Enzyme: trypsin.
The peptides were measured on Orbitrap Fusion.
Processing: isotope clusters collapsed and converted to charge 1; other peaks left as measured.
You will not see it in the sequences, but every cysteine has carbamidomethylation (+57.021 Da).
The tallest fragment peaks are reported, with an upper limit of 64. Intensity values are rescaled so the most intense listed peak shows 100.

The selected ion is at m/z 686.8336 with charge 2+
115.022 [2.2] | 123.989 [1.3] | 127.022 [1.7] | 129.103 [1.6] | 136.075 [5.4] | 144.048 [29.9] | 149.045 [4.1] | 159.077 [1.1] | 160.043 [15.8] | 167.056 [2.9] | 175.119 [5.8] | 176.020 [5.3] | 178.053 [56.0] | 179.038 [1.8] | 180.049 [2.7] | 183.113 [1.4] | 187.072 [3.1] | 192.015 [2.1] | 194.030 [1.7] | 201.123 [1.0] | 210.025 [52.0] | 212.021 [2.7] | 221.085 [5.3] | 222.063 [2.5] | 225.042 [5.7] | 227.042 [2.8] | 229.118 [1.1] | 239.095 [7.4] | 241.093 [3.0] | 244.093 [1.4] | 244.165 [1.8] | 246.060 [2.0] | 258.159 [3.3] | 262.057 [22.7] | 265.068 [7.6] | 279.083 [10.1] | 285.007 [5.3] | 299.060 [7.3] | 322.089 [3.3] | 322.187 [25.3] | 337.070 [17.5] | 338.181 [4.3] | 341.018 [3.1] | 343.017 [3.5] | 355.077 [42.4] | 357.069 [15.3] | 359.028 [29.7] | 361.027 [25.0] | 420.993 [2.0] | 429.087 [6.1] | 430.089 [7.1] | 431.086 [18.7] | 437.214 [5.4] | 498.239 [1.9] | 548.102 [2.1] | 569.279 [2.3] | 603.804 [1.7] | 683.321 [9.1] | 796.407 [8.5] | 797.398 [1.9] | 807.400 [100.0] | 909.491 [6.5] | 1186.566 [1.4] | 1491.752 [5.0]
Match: GEGGYLINAHGER - 90%
Monoisotopic mass: 1371.6531 Da
Precursor mass error: -0.3 ppm
Explained intensity: 7%
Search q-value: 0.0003
Measured neutral mass: 1371.653 Da
Order not shown by the fragments: G1-E2, G4-Y5, H10-E12
Matched peaks:
683.321  y6
796.407  y7
909.491  y8
175.119  y1
136.075  immonium Y
187.072  b2
569.279  y5
498.239  y4
244.093  b3
159.077  a2